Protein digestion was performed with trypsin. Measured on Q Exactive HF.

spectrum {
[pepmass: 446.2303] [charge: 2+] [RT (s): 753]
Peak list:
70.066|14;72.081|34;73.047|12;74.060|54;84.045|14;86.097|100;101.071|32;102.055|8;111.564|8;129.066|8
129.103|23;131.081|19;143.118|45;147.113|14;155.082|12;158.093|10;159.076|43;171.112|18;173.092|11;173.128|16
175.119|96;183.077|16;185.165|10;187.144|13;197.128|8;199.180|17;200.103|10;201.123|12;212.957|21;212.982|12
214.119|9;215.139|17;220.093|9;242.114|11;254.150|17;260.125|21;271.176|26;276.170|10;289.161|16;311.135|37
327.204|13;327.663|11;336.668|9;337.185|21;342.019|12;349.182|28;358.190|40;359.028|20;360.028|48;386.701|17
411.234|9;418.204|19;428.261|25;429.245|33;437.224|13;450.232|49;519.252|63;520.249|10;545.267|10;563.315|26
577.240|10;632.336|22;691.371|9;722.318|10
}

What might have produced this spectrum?
EAQLTSSR - 98%

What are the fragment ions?
imm. L/I at 86.097 | y1+ at 175.119 | imm. T at 74.060 | y4+ at 450.232 | b3-H2O+ at 311.135 | imm. Q at 101.071 | y3+ at 349.182 | y5+ at 563.315 | y6-H2O++ at 337.185 | b2-H2O+ at 183.077 | imm. E-H2O at 84.045 | precursor-H2O++ at 437.224 | a2+ at 173.092 | y1-NH3+ at 158.093 | y6+ at 691.371 | a1+ at 102.055

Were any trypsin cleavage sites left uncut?
Zero.